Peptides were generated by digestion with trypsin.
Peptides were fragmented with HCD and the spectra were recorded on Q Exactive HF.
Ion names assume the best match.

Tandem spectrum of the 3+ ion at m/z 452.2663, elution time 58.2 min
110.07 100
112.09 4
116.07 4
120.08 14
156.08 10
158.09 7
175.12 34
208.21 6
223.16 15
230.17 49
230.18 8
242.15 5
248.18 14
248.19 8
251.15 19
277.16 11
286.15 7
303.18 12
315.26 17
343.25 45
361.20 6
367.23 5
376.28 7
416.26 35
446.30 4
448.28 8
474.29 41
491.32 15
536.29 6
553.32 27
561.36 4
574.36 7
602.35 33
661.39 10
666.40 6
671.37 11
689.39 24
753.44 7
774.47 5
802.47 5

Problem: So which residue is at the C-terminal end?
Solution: Residue: arginine (R).

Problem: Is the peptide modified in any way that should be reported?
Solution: Yes, a TMT 6/10/11-plex tag on the N-terminus.

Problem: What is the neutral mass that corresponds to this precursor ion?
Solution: 1353.777 Da = 3 × (m/z − 1.00728).

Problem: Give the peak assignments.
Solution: 110.07 -> imm(H) | 112.09 -> imm(R-17) | 158.09 -> y1-17 | 175.12 -> y1 | 223.16 -> LH-28 internal | 230.17 -> tag ion | 242.15 -> LQ internal | 251.15 -> LH internal | 277.16 -> y4^2 | 286.15 -> y2-17 | 303.18 -> y2 | 315.26 -> a1 | 343.25 -> b1 | 416.26 -> y3 | 446.30 -> a2 | 474.29 -> b2 | 536.29 -> y4-17 | 553.32 -> y4 | 574.36 -> a3 | 602.35 -> b3 | 661.39 -> a4 | 666.40 -> y5 | 671.37 -> b4-18 | 689.39 -> b4 | 753.44 -> y6 | 774.47 -> a5 | 802.47 -> b5

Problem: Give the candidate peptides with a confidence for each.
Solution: (+229.16)-IMQSLHLQR
Estimated confidence: high, 99%
Competing matches: n/a